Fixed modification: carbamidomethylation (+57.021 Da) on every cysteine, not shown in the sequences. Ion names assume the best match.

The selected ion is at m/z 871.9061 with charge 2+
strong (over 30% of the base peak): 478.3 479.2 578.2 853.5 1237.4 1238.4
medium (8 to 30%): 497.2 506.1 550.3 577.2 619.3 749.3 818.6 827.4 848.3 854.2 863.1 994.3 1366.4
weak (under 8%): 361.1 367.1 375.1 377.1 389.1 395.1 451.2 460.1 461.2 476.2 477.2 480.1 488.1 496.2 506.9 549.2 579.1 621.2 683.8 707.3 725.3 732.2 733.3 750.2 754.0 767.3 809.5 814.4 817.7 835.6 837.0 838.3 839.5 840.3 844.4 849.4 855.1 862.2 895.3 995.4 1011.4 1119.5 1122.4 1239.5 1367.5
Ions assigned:
550.3	y4
621.2	y5
749.3	y6
848.3	y7
1011.4	y8
1237.4	y10
619.3	y10^2
1366.4	y11
683.8	y11^2
733.3	y12^2
377.1	b4
506.1	b5
895.3	b8
994.3	b9
497.2	y8-H2O^2
488.1	b5-H2O
863.1	precursor-H2O^2
506.9	b5 M+1
750.2	y6 M+1
849.4	y7 M+1
995.4	b9 M+1
1238.4	y10 M+1
1367.5	y11 M+1
Peptide: GGYVEPEYVQAM[Oxidation]LDR
Conf.: 0.99
Modifications: oxidation on M12; Elemental formula: C76H115N19O26S; Monoisotopic mass: 1741.7981 Da; Precursor error: -0.3 ppm; Matched intensity: 46%; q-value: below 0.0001; Protein's organism: Escherichia coli; Neutral mass: 1741.798 Da; Stretches of unproven order: G1-Y3, P6-E7, M12-R15

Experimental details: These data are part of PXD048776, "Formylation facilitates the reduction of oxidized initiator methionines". Species of origin: Escherichia coli. Protease: trypsin. Fragmented by CID. Fragments were measured at unit resolution, so match them within 0.5 m/z.